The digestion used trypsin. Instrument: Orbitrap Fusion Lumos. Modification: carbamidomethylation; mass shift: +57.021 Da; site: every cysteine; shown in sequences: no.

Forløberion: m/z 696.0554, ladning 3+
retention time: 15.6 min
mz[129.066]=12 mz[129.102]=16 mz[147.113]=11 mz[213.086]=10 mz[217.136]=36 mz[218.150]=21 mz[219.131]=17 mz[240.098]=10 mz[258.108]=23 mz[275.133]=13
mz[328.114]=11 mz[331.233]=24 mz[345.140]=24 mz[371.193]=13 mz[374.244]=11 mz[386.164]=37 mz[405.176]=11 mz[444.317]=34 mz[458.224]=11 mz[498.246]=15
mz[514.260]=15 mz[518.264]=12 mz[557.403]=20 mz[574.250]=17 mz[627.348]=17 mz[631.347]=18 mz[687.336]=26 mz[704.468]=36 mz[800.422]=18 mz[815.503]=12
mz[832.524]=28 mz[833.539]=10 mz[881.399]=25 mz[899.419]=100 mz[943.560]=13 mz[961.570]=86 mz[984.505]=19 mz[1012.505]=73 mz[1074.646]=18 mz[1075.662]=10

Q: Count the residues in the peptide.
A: Number of residues: 19.

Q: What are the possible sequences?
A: {"AGEQKPSSNLLEQFILLAK": "almost certain, 99%"}

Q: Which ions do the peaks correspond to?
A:
147.11 → y1
218.15 → y2
331.23 → y3
444.32 → y4
557.40 → y5
704.47 → y6
832.52 → y7
961.57 → y8
1074.65 → y9
129.07 → b2
258.11 → b3
386.16 → b4
514.26 → b5
899.42 → b9
1012.51 → b10
129.10 → y1-18
815.50 → y7-17
943.56 → y8-18
240.10 → b3-18
498.25 → b10-17^2+
984.51 → a10
371.19 → int LEQ
374.24 → int FIL
405.18 → int EQF

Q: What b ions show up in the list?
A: b2, b3, b4, b5, b9 and b10.

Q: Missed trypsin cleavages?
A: No missed sites.